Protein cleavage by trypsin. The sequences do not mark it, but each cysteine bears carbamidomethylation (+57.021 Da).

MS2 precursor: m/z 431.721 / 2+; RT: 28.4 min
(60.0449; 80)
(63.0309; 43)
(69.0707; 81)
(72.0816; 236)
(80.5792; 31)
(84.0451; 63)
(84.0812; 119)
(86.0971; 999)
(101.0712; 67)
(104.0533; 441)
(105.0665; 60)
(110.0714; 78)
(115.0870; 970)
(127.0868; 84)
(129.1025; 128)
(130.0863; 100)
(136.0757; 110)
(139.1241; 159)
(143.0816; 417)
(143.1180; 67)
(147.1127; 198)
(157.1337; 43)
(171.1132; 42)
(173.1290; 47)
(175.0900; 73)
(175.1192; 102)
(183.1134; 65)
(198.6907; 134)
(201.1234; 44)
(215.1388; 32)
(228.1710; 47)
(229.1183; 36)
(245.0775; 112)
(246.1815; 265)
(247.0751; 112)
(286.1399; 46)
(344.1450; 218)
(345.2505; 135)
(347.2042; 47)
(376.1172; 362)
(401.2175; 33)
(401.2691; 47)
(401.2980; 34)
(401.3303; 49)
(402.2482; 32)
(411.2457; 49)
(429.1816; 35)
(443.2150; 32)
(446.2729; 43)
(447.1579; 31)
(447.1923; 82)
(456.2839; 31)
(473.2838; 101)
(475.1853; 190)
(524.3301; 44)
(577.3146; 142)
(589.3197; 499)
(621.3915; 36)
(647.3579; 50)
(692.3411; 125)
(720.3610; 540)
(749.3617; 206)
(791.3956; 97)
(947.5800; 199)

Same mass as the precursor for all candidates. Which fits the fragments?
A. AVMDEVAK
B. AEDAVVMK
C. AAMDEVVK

Answer: C
Matched b and y fragment ions: 4 for A, 2 for B and 7 for C.

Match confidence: secure
Peak assignments: y1 147.1127 | y2 246.1815 | y3 345.2505 | y5 589.3197 | y6 720.3610 | y7 791.3956 | b2 143.0816 | y1-H2O 129.1025 | y1-NH3 130.0863 | y2-H2O 228.1710 | y4-H2O 456.2839 | a2 115.0870 | internal-EV-CO 201.1234 | internal-EV 229.1183 | internal-DE 245.0775 | internal-MD 247.0751 | internal-DEV 344.1450 | internal-MDE 376.1172 | internal-DEVV 443.2150 | internal-AMDE 447.1579 | internal-MDEV 475.1853 | imm(V) 72.0816 | imm(E-H2O) 84.0451 | imm(K-NH3) 84.0812 | imm(M) 104.0533